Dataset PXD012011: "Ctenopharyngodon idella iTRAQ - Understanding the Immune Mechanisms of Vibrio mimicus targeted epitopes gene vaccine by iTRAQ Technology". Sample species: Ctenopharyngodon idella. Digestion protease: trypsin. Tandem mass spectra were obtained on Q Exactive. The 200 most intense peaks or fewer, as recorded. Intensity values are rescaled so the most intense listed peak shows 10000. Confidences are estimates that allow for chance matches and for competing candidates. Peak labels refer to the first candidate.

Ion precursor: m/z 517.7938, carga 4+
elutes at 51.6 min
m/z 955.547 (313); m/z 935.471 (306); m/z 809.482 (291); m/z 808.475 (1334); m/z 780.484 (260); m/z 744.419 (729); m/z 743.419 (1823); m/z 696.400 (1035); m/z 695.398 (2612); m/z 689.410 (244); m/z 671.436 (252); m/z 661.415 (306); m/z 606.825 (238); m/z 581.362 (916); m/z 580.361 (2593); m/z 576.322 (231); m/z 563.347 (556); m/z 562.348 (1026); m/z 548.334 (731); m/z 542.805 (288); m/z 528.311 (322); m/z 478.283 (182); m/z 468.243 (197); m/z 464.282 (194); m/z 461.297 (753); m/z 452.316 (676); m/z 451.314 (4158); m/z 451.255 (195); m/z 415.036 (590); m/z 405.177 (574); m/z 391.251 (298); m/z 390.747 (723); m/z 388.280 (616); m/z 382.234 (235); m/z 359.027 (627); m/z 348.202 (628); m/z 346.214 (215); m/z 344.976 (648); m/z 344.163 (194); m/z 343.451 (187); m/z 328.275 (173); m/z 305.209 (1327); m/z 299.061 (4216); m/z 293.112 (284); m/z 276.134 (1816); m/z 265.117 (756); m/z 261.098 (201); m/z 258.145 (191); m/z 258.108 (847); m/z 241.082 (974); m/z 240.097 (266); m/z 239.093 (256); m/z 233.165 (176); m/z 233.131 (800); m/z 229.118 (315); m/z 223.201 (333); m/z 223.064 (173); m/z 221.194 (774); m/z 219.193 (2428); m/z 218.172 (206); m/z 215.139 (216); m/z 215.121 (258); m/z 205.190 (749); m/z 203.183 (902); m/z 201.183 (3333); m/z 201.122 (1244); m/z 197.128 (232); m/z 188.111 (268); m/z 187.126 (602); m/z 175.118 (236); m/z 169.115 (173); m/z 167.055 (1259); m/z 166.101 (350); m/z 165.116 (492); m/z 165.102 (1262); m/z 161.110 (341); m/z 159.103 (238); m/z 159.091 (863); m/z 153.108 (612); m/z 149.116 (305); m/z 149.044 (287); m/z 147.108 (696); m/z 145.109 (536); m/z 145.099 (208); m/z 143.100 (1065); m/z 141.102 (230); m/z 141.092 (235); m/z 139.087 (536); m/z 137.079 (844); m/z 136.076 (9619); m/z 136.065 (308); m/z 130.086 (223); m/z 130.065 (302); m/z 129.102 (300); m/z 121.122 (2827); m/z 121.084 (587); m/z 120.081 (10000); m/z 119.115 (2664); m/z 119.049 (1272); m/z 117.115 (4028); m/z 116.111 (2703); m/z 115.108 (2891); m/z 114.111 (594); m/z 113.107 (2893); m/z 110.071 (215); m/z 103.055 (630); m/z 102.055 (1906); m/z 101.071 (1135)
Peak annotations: 101.071 immonium Q, 102.055 immonium E, 113.107 tag reporter, 114.111 tag reporter, 115.108 tag reporter, 116.111 tag reporter, 117.115 tag reporter, 119.115 tag reporter, 121.122 tag reporter, 136.076 immonium Y, 137.079 immonium Y isotope, 305.209 tag ion, 348.202 b3 2+, 405.177 FQE internal, 451.314 y1, 452.316 y1 isotope, 478.283 b5 2+, 562.348 y2-H2O, 563.347 y2-H2O isotope, 580.361 y2, 581.362 y2 isotope, 606.825 b7 2+, 661.415 K(itraq8)DI internal, 695.398 b3, 696.400 b3 isotope, 743.419 y3, 744.419 y3 isotope, 780.484 a4, 808.475 b4, 809.482 b4 isotope, 955.547 b5
Top hit: FK(itraq8)DIFQEIYEK(itraq8), 0.99
Formula: C84[13C]14H150N20[15N]2O26
Share of listed intensity explained: 49%
Backbone bonds with an ion: 7 of 10
Protein's organism: Ctenopharyngodon idella
Precursor neutral mass: 2067.146 Da
Stretches of unproven order: F1-D3, Q6-E7